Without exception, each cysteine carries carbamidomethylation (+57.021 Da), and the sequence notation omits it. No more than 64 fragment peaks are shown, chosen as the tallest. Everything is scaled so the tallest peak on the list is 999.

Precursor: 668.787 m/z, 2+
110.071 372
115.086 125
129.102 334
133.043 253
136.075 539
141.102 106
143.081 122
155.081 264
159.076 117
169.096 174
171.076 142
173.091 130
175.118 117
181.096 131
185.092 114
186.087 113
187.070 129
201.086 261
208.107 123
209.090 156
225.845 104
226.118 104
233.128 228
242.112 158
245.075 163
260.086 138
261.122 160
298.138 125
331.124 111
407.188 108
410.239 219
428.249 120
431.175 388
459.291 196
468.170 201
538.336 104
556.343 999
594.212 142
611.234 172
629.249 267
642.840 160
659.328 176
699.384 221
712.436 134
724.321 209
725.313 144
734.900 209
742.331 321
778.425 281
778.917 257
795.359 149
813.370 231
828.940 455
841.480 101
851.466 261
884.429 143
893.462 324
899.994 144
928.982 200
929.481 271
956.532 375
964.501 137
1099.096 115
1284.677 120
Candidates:
  GEPYMSIQPAED (0.40)
Neutral mass: 1335.559 Da
Peak labels:
110.071 372 none
115.086 125 none
129.102 334 none
133.043 253 none
136.075 539 Imm-Y
141.102 106 none
143.081 122 none
155.081 264 none
159.076 117 a2
169.096 174 none
171.076 142 none
173.091 130 none
175.118 117 none
181.096 131 none
185.092 114 none
186.087 113 none
187.070 129 b2
201.086 261 none
208.107 123 none
209.090 156 none
225.845 104 none
226.118 104 none
233.128 228 none
242.112 158 none
245.075 163 y2-18
260.086 138 none
261.122 160 none
298.138 125 none
331.124 111 none
407.188 108 none
410.239 219 none
428.249 120 none
431.175 388 y4
459.291 196 none
468.170 201 none
538.336 104 none
556.343 999 none
594.212 142 none
611.234 172 none
629.249 267 none
642.840 160 none
659.328 176 none
699.384 221 none
712.436 134 none
724.321 209 none
725.313 144 none
734.900 209 none
742.331 321 y7-17
778.425 281 none
778.917 257 none
795.359 149 none
813.370 231 none
828.940 455 none
841.480 101 none
851.466 261 none
884.429 143 none
893.462 324 none
899.994 144 none
928.982 200 none
929.481 271 none
956.532 375 none
964.501 137 none
1099.096 115 none
1284.677 120 none

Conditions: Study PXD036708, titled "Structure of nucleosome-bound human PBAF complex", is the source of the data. The origin of the sample is Homo sapiens. Experimental condition: strain: Expi293F; material: purified recombinant PBAF complex bound to acetylated nucleosome; treatment: DSS cross-linking with ADP-BeF3. The protease used was trypsin. Instrument: Q Exactive (fragmentation by HCD).